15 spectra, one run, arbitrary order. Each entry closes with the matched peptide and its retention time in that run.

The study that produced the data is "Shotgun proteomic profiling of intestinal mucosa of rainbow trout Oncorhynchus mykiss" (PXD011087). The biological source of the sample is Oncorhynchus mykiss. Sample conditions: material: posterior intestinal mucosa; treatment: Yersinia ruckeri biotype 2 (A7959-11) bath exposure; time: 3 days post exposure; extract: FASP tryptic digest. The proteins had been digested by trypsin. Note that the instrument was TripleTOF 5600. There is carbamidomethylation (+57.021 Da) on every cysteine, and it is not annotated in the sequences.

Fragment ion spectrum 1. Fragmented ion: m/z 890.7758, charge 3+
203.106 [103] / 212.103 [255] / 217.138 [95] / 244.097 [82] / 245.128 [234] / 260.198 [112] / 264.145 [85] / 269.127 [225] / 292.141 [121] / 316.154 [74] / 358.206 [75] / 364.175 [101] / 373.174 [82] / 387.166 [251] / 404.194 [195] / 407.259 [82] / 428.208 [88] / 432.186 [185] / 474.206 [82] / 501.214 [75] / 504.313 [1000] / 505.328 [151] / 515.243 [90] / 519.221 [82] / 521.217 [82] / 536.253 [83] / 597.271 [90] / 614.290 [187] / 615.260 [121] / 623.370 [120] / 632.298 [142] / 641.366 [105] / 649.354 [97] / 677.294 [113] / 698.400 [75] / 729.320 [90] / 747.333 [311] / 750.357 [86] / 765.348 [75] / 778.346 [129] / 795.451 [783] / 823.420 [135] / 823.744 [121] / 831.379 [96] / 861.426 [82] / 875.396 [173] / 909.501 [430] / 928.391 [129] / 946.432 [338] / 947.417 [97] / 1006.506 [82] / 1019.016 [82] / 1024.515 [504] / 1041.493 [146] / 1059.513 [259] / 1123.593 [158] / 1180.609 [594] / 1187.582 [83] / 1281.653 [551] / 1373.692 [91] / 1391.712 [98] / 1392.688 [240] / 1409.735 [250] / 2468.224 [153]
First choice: TTPNGYSLDQAIQTGVDNPGHPFIK, probability 0.99
Labelled peaks: y2 at 260.198 | y3 at 407.259 | y4 at 504.313 | y5 at 641.366 | y6 at 698.400 | y7 at 795.451 | y8 at 909.501 | y9 at 1024.515 | y10 at 1123.593 | y11 at 1180.609 | y12 at 1281.653 | y13 at 1409.735 | y19++ at 1019.016 | y23 at 2468.224 | b2 at 203.106 | y9-H2O at 1006.506 | y13-H2O at 1391.712 | y13-NH3 at 1392.688 | int PN at 212.103 | int PF at 245.128 | int PGH at 292.141 | int TGVD at 373.174 | int PNGY at 432.186 | int PNGYS at 519.221
Retention time: 63.9 min

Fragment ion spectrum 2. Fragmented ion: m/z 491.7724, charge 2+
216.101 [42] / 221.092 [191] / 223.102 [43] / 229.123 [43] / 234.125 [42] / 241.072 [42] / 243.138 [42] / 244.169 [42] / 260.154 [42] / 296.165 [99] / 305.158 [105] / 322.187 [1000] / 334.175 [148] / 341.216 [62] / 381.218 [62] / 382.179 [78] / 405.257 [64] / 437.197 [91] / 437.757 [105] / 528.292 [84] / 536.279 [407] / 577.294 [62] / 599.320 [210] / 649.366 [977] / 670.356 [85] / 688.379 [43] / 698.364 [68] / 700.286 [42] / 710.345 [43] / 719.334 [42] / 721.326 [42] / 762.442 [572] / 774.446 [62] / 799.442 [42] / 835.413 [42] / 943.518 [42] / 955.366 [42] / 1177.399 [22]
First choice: GYIIVDFR, probability 0.99
Labelled peaks: y2 at 322.187 | y4 at 536.279 | y5 at 649.366 | y6 at 762.442 | b2 at 221.092 | b3 at 334.175 | y2-NH3 at 305.158
Retention time: 61.0 min

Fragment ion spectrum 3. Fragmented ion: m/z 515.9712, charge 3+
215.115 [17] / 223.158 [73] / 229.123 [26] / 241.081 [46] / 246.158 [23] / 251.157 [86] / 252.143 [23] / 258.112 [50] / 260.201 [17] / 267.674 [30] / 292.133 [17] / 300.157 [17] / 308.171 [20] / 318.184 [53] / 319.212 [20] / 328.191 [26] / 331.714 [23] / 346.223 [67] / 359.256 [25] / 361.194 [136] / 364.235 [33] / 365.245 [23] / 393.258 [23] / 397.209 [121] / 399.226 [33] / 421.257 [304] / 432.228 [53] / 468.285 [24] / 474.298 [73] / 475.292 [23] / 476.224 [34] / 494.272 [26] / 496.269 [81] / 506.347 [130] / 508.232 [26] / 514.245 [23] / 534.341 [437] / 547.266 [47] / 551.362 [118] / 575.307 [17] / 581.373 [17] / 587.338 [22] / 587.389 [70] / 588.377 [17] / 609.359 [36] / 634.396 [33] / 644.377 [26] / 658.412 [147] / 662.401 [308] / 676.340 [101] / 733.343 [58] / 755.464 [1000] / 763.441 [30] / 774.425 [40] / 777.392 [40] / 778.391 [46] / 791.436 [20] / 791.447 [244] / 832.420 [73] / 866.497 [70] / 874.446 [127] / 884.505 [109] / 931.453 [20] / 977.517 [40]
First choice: HILGLQEPALDVLK, probability 0.99
Labelled peaks: y2 at 260.201 | y4 at 474.298 | y6 at 658.412 | y7 at 755.464 | y8 at 884.505 | b3 at 364.235 | b4 at 421.257 | b5 at 534.341 | b5++ at 267.674 | b6 at 662.401 | b7 at 791.436 | y8-H2O at 866.497 | b3-H2O at 346.223 | b6-H2O at 644.377 | b7-NH3 at 774.425 | a2 at 223.158 | a5 at 506.347 | int QE at 258.112 | int ALD at 300.157 | int PALD at 397.209 | int ALDV at 399.226 | int PALDVL at 609.359
Retention time: 64.3 min

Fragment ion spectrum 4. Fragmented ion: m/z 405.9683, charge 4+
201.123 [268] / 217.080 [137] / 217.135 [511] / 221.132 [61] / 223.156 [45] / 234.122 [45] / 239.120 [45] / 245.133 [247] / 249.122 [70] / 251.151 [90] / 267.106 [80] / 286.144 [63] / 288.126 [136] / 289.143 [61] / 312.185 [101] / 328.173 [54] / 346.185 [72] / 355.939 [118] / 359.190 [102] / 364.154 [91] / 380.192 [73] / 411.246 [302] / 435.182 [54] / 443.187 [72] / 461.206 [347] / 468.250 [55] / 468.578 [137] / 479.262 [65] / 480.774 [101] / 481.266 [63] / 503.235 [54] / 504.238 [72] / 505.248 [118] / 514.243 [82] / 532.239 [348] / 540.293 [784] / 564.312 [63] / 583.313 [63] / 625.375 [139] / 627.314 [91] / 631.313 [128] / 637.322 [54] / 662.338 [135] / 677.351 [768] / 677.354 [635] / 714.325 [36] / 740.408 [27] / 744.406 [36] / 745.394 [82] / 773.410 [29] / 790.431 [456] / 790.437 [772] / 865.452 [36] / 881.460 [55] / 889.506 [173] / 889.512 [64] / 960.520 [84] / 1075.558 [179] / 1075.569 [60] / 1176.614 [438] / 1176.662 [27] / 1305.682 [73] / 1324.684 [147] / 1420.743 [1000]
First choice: SLPFTDAVIHEVHR, probability 0.99
Labelled peaks: y3 at 411.246 | y4 at 540.293 | y5 at 677.351 | y6 at 790.431 | y7 at 889.506 | y8 at 960.520 | y8++ at 480.774 | y9 at 1075.569 | y9+++ at 359.190 | y10 at 1176.614 | y11++ at 662.338 | y12 at 1420.743 | y12++++ at 355.939 | b2 at 201.123 | y6-NH3 at 773.410 | y11-H2O at 1305.682 | int TD at 217.080 | int IH-CO at 223.156 | int FT at 249.122 | int IH at 251.151 | int IHE at 380.192 | int PFTD at 461.206 | int VIHE at 479.262 | int HEVH at 503.235 | int PFTDA at 532.239 | int PFTDAV at 631.313
Retention time: 55.9 min

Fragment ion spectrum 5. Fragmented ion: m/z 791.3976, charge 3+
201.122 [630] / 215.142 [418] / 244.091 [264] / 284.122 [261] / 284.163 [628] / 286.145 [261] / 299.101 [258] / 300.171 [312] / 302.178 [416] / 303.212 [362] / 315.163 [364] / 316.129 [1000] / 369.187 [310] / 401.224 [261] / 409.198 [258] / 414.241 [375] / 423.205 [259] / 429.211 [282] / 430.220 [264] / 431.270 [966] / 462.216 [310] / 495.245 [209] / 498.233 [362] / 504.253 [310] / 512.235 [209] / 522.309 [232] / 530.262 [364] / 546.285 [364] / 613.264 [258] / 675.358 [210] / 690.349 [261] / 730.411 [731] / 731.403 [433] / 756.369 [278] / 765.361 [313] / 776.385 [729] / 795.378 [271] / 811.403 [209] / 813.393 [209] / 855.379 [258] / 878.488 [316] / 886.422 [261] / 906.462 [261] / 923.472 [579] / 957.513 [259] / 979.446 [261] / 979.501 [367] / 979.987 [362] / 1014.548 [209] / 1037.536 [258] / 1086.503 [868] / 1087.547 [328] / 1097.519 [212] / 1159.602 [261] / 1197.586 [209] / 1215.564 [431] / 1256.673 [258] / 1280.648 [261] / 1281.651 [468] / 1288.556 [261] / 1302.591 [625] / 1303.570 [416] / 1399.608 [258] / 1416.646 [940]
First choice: TVTIWEIINSEYFTEDQRK, probability 0.99
Labelled peaks: y2 at 303.212 | y3 at 431.270 | y6 at 776.385 | y9 at 1215.564 | y10 at 1302.591 | y11 at 1416.646 | y12++ at 765.361 | y14++ at 886.422 | b2 at 201.122 | y3-NH3 at 414.241 | y11-NH3 at 1399.608 | y13-NH3++ at 813.393 | b3-H2O at 284.163 | int INS at 315.163 | int IWE at 429.211 | int TIWE at 530.262
Retention time: 74.7 min

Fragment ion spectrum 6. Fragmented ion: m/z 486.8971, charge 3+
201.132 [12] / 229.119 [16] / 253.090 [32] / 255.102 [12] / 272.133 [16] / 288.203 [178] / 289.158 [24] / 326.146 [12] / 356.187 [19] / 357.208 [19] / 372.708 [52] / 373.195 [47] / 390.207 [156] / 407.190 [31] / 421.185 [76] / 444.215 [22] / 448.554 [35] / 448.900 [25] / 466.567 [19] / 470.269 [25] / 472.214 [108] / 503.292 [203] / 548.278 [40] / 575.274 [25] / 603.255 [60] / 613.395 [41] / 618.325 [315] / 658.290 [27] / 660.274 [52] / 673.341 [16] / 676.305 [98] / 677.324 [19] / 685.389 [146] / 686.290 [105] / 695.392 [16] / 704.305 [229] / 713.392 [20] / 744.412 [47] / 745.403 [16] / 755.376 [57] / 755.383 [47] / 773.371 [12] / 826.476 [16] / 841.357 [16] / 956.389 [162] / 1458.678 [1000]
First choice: DRAEMTHDITGGR, probability 0.99
Labelled peaks: y3 at 289.158 | y4 at 390.207 | y5 at 503.292 | y6 at 618.325 | y7 at 755.383 | y12+++ at 448.554 | b2 at 272.133 | b4 at 472.214 | b5 at 603.255 | b6 at 704.305 | b7 at 841.357 | b7++ at 421.185 | b8 at 956.389 | b3-NH3 at 326.146 | b6-H2O at 686.290 | a6 at 676.305 | p at 1458.678 | int DI at 229.119
Retention time: 25.7 min

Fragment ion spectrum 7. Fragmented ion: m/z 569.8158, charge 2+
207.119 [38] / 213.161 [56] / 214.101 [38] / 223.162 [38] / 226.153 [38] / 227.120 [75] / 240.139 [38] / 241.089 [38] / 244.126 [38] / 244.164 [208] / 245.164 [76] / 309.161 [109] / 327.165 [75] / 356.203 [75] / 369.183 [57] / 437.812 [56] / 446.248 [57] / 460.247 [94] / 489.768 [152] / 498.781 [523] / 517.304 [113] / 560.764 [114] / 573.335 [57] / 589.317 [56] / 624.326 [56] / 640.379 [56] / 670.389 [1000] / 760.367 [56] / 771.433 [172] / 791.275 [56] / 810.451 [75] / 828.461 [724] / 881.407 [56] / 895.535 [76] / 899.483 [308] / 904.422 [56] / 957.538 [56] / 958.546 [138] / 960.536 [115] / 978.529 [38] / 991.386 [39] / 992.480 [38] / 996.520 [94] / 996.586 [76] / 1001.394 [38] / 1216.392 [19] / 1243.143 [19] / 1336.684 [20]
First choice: AAPAGTPLSPTR, probability 0.99
Labelled peaks: y4 at 460.247 | y5 at 573.335 | y6 at 670.389 | y7 at 771.433 | y8 at 828.461 | y9 at 899.483 | y10++ at 498.781 | y8-H2O at 810.451 | y10-H2O at 978.529 | y10-H2O++ at 489.768 | int PAGT at 327.165
Retention time: 29.5 min

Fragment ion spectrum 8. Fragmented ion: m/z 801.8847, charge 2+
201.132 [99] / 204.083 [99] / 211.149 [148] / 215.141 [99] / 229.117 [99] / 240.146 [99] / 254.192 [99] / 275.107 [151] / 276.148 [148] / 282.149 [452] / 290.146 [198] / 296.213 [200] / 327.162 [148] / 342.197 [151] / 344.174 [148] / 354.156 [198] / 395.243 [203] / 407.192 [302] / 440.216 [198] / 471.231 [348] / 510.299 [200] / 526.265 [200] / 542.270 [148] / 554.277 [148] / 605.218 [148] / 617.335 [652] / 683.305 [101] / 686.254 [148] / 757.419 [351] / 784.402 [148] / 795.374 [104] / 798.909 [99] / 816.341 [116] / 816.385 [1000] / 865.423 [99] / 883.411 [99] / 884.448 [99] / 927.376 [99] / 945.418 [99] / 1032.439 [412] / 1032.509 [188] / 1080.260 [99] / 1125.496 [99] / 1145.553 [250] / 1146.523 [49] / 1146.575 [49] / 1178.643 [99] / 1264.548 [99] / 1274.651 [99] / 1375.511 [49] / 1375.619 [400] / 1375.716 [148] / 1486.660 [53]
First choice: QVTELSEPLSNDDR, probability 0.99
Labelled peaks: y2 at 290.146 | y7 at 816.385 | y8 at 945.418 | y9 at 1032.439 | y10 at 1145.553 | y12 at 1375.619 | b8 at 884.448 | b4-H2O at 440.216 | b5-NH3 at 554.277
Retention time: 41.2 min

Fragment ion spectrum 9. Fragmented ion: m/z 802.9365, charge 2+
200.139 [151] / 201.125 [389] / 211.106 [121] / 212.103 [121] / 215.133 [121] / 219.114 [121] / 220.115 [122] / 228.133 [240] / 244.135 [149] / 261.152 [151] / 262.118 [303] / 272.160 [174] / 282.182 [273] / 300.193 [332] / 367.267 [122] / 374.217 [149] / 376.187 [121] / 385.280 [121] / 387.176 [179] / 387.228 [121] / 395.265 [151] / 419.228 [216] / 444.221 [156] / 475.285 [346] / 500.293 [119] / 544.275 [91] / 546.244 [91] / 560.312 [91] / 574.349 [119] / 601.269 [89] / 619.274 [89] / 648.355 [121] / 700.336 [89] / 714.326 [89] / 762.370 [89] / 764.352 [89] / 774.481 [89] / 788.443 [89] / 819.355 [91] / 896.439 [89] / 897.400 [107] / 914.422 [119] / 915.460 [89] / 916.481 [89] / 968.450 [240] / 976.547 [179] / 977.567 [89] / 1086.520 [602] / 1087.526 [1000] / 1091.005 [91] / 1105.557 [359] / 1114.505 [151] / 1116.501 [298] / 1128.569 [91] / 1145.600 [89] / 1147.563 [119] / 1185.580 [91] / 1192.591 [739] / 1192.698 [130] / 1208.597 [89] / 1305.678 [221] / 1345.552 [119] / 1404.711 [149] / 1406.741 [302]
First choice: VVTISEDSSLVTINK, probability 0.99
Labelled peaks: y2 at 261.152 | y4 at 475.285 | y5 at 574.349 | y7 at 774.481 | y9 at 976.547 | y10 at 1105.557 | y11 at 1192.591 | y12 at 1305.678 | y13 at 1406.741 | b3 at 300.193 | y10-H2O++ at 544.275 | b3-H2O at 282.182 | b4-H2O at 395.265
Retention time: 53.0 min

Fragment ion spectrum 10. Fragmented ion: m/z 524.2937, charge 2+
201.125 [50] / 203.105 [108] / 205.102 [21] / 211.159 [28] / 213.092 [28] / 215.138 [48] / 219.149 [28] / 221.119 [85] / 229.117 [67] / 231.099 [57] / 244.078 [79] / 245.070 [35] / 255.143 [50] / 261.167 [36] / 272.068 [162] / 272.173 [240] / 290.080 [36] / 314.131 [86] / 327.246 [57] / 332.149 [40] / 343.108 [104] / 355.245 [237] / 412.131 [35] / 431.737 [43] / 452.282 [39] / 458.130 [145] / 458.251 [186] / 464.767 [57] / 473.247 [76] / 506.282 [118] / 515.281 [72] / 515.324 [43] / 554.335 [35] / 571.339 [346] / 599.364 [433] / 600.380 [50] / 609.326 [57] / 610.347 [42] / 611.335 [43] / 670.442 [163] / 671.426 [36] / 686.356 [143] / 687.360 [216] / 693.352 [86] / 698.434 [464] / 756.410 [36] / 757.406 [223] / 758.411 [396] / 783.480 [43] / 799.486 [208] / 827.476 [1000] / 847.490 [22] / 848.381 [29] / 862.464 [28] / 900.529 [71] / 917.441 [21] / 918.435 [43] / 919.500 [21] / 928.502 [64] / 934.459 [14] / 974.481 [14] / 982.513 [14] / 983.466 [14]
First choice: RVVPFVETT, probability 0.98
Labelled peaks: y6 at 693.352 | b3 at 355.245 | b5 at 599.364 | b6 at 698.434 | b7 at 827.476 | b8++ at 464.767 | y2-H2O at 203.105 | y3-H2O at 332.149 | a3 at 327.246 | a6 at 670.442 | a7 at 799.486 | p-H2O++ at 515.281
Retention time: 46.0 min

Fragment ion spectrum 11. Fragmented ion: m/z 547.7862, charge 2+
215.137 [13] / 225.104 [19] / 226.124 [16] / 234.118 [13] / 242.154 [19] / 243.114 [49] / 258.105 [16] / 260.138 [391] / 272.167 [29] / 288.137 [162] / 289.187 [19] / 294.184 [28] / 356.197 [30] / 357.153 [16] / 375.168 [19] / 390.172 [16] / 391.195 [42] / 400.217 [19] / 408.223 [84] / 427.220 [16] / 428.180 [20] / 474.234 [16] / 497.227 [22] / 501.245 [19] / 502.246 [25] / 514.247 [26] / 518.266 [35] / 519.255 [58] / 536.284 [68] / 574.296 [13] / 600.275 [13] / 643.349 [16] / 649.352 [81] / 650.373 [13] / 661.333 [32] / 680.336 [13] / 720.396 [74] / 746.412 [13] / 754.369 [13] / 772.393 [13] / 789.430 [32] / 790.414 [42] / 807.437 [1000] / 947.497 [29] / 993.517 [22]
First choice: TWSALQNFK, probability 0.99
Labelled peaks: y2 at 294.184 | y3 at 408.223 | y4 at 536.284 | y6 at 720.396 | y7 at 807.437 | y8 at 993.517 | b2 at 288.137 | b3 at 375.168 | y3-NH3 at 391.195 | y4-NH3 at 519.255 | y7-H2O at 789.430 | y7-NH3 at 790.414 | b3-H2O at 357.153 | a2 at 260.138 | int SALQ at 400.217
Retention time: 54.6 min

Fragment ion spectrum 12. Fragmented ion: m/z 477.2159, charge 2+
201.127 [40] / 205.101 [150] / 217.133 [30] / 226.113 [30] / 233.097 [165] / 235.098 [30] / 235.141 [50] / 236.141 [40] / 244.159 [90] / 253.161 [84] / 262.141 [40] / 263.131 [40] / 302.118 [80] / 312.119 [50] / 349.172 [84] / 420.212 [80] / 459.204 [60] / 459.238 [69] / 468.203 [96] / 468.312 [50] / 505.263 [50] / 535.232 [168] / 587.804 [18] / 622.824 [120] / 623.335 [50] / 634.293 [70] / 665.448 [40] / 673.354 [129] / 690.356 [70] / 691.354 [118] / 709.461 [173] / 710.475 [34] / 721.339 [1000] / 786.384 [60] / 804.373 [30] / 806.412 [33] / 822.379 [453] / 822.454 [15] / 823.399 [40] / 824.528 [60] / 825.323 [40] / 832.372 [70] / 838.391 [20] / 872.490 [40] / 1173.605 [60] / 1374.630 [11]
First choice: MTSVDASDK, probability 0.99
Labelled peaks: y2 at 262.141 | y3 at 349.172 | y4 at 420.212 | y5 at 535.232 | y6 at 634.293 | y7 at 721.339 | y8 at 822.379 | b2 at 233.097 | y8-H2O at 804.373 | b3-H2O at 302.118 | a2 at 205.101 | p-H2O++ at 468.203
Retention time: 15.6 min

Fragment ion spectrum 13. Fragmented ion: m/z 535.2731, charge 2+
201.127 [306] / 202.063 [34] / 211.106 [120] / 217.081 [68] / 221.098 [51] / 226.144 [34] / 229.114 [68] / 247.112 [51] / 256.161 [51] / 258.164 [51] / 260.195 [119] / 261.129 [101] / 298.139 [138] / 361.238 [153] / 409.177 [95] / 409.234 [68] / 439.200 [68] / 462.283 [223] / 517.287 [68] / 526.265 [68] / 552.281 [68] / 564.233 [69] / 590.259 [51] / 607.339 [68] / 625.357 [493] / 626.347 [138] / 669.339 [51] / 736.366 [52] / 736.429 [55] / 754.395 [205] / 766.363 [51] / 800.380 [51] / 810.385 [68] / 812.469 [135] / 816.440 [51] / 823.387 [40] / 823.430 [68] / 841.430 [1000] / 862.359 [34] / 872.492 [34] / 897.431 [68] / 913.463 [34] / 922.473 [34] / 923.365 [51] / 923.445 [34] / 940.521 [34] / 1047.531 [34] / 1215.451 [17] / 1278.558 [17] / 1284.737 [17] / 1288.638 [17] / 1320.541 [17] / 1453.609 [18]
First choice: EVSEYTTIK, probability 0.99
Labelled peaks: y2 at 260.195 | y3 at 361.238 | y4 at 462.283 | y5 at 625.357 | y6 at 754.395 | y7 at 841.430 | b2 at 229.114 | b8 at 923.445 | y5-H2O at 607.339 | y7-H2O at 823.430 | y8-H2O at 922.473 | b2-H2O at 211.106 | b3-H2O at 298.139 | a2 at 201.127 | p-H2O++ at 526.265 | int SE at 217.081
Retention time: 32.4 min

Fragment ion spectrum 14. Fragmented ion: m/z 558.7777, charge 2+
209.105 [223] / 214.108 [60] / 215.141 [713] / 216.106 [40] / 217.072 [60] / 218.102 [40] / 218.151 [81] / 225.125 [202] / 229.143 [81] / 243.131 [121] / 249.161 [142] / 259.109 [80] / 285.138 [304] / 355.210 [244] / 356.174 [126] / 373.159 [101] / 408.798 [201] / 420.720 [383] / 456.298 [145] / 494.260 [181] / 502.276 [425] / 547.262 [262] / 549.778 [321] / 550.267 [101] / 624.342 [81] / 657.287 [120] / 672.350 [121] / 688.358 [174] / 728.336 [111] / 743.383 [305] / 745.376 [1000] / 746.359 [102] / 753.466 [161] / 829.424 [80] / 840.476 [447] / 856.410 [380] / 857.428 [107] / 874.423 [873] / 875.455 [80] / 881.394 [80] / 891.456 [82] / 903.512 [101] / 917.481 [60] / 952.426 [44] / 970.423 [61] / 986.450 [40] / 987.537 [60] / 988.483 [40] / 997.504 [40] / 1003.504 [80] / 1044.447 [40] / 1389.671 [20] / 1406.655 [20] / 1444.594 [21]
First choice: ELEGWFHAK, probability 0.99
Labelled peaks: y2 at 218.151 | y3 at 355.210 | y4 at 502.276 | y5 at 688.358 | y6 at 745.376 | y7 at 874.423 | y8++ at 494.260 | b2 at 243.131 | b8 at 970.423 | y7-H2O at 856.410 | b2-H2O at 225.125 | b7-H2O at 881.394 | b8-H2O at 952.426 | a2 at 215.141 | p-H2O++ at 549.778 | p-NH3++ at 550.267 | int HA at 209.105 | int FHA at 356.174
Retention time: 48.5 min

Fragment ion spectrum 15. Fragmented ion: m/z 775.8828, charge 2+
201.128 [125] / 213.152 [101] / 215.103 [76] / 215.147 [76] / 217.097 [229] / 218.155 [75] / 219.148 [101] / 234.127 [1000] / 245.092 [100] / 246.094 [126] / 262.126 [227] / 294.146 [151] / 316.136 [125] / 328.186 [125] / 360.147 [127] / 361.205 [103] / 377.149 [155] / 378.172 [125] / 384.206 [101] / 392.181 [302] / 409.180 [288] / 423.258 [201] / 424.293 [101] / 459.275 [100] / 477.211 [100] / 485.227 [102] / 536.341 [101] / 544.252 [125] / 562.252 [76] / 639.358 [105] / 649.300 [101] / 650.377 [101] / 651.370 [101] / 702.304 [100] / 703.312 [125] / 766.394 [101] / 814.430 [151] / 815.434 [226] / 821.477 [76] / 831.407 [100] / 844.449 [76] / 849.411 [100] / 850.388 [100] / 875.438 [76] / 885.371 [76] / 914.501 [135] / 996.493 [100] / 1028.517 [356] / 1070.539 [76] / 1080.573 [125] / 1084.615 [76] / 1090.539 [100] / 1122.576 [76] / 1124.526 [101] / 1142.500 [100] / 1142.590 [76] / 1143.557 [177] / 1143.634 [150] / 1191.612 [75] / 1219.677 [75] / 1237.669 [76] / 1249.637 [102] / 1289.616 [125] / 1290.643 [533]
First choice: NFFNDVYDLYIK, probability 0.99
Labelled peaks: y3 at 423.258 | y4 at 536.341 | y5 at 651.370 | y6 at 814.430 | y8 at 1028.517 | y9 at 1142.590 | y10 at 1289.616 | b3 at 409.180 | b2-NH3 at 245.092 | a2 at 234.127 | int YDL at 392.181
Retention time: 74.9 min